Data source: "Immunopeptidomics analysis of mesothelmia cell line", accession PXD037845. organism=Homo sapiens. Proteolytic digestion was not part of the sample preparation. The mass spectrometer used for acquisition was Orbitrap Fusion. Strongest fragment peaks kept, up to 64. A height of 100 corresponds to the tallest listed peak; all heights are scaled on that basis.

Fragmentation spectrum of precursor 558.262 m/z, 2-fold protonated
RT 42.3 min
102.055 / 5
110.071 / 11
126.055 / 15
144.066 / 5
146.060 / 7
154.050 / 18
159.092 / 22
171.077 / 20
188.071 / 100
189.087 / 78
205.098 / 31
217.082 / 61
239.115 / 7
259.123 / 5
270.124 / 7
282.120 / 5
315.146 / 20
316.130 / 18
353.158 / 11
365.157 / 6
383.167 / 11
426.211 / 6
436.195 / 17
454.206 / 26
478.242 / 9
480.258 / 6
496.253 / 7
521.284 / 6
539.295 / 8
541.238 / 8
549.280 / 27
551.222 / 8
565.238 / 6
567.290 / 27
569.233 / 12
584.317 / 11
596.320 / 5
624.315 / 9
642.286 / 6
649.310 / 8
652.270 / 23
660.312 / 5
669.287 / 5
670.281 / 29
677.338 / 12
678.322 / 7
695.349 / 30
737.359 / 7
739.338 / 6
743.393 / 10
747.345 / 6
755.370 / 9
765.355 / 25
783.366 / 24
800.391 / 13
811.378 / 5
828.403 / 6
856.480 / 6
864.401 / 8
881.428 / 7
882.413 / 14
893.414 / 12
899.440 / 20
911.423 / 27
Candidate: SEAGSHTLQW
Match confidence: very high, 99%
Theoretical neutral mass: 1114.5043 Da
Backbone bonds with an ion: 6 of 9
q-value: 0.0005
Protein match: HLA class I histocompatibility antigen, alpha chain E (HLA-E, P13747)
Residues: 109-118
Taxon: Homo sapiens
Neutral mass: 1114.509 Da
Assigned peaks: 189.087 a2, 217.082 b2, 205.098 y1, 670.281 b7, 911.423 b9, 765.355 b8-H2O, 783.366 b8, 652.270 b7-H2O, 159.092 imm. W, 315.146 y2-H2O, 899.440 y8, 316.130 y2-NH3, 882.413 y8-NH3, 893.414 b9-H2O, 569.233 b6, 110.071 imm. H, 353.158 AGSH internal, 383.167 GSHT internal, 755.370 a8, 541.238 a6, 551.222 b6-H2O, 239.115 HT internal, 881.428 y8-H2O, 480.258 HTLQ internal, 828.403 y7, 642.286 a7, 282.120 GSH internal, 811.378 y7-NH3, 102.055 imm. E